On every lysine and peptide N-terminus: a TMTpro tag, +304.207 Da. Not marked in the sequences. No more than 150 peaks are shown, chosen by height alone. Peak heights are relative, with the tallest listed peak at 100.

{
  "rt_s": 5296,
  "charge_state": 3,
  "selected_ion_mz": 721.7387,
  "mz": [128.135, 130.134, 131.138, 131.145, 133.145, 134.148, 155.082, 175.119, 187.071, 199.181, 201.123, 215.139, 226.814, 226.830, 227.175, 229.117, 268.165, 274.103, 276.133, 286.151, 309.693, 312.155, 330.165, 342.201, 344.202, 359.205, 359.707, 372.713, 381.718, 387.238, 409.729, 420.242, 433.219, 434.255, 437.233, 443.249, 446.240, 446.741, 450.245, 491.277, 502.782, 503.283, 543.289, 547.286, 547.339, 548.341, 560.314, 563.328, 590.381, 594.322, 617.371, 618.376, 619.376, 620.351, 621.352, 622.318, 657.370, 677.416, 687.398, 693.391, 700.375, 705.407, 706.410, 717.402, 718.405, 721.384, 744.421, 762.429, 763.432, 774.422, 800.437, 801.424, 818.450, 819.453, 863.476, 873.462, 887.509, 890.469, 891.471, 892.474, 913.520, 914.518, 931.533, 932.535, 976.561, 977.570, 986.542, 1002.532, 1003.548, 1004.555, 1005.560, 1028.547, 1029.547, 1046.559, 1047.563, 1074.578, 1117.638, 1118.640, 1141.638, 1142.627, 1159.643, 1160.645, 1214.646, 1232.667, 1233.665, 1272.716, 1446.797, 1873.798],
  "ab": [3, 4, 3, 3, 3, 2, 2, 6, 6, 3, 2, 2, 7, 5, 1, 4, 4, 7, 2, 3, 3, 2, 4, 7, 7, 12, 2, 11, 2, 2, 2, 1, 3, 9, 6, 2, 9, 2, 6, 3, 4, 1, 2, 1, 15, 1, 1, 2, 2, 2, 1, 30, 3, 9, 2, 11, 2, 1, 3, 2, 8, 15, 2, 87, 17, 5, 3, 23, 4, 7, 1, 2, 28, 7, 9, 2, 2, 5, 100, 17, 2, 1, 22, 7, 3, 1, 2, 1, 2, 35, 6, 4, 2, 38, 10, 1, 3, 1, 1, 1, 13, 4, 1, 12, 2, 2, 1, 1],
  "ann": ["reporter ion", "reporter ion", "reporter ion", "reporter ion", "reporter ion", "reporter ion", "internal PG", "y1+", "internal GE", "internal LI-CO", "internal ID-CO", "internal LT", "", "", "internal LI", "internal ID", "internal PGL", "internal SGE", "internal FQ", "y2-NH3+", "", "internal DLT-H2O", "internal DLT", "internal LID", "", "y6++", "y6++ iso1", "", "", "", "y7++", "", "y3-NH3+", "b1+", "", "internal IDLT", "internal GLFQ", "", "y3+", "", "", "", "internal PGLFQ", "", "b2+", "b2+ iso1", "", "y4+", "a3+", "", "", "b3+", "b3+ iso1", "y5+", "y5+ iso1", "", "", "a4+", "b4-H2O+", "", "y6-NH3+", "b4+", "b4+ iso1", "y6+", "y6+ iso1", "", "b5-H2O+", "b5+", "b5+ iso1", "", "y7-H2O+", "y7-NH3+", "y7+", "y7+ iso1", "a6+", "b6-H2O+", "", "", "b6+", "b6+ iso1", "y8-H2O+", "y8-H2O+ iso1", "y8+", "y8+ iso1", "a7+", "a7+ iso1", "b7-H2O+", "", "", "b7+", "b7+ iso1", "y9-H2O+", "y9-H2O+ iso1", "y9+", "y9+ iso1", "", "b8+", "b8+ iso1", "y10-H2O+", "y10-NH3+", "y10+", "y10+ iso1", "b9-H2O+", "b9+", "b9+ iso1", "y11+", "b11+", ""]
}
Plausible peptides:
1. ELASGELIDLTPGLFQR | secure
Mods: only the fixed ones; Elemental formula: C91[13C]7H160N22[15N]2O30; Calculated mass: 2162.1908 Da; Precursor error: +1.6 ppm; Matched intensity: 87%; Bonds covered: 15 of 16; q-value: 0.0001

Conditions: Protease: trypsin. The measurements were made on Orbitrap Fusion Lumos.